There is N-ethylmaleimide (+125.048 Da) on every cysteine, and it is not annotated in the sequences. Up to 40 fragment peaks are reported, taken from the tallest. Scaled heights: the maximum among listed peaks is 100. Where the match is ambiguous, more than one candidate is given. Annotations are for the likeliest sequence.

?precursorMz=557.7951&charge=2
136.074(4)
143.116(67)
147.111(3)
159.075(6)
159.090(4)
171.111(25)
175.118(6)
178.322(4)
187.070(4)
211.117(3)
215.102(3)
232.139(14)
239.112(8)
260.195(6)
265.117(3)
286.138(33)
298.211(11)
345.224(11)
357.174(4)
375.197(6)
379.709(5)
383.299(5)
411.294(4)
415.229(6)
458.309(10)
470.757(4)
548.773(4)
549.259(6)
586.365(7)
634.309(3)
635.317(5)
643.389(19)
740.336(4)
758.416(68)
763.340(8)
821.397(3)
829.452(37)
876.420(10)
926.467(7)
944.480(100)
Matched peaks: 175.118 (y1 +R), 232.139 (y2 +G), 345.224 (y3 +L), 458.309 (y4 +I), 586.365 (y5 +Q), 643.389 (y6 +G), 758.416 (y7 +D), 379.709 (y7^2+), 829.452 (y8 +A), 415.229 (y8^2+), 944.480 (y9 +D), 171.111 (b2 +AV), 286.138 (b3 +D), 357.174 (b4 +A), 926.467 (y9-18), 143.116 (a2), 159.075 (int. DA-28), 187.070 (int. DA), 215.102 (int. VD)
Proposed sequence: AVDADGQILGR, probability 0.99
Mods: none
Molecular formula: C46H79N15O17
Calculated mass: 1113.5778 Da
Observed mass: 1113.576 Da
Stretches of unproven order: A1-V2

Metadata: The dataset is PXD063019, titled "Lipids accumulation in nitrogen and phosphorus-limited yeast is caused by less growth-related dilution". Organisms in this study: Yarrowia lipolytica and Rhodotorula toruloides. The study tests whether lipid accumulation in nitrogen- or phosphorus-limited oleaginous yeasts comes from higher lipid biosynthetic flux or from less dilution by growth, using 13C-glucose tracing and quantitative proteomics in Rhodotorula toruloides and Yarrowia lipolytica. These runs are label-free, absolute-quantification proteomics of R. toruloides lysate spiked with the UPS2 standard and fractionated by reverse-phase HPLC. Protein digestion was performed with trypsin. Spectra were acquired by HCD fragmentation.